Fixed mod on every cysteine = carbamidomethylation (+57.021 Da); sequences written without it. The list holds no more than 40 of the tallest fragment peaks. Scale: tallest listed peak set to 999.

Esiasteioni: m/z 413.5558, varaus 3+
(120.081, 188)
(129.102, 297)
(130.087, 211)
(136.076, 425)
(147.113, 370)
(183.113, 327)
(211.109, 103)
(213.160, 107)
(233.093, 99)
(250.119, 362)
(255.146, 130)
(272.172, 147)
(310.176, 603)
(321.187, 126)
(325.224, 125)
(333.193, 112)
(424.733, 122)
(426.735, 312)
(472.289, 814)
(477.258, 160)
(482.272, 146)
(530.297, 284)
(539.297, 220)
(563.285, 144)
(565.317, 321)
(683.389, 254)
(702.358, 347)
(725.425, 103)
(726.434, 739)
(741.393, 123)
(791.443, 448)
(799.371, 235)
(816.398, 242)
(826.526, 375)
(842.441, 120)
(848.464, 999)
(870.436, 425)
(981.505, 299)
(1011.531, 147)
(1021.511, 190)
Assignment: INYGPIRDYK
Probability correct: 99%
Formula: C57H87N15O16
Error: +0.0 ppm
Explained intensity: 36%
Observed mass: 1237.646 Da
Peak annotations:
848.464 y7
310.176 y2
791.443 y6
136.076 imm. Y
147.113 y1
129.102 y1-18
130.087 y1-17
1011.531 y8
482.272 internal PIRD
563.285 y9^2
424.733 y7^2
211.109 b2-17

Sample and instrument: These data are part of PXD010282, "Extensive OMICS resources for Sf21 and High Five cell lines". The study covers Spodoptera frugiperda and Trichoplusia ni. Conditions of this sample: strain: High Five; material: cells; extract: tryptic peptides, high pH reversed-phase prefractionated; method: MaxQuant Andromeda peak list, HCD FTMS. Digested with trypsin. Fragment m/z values are singly charged equivalents where a charge could be assigned, and as recorded otherwise.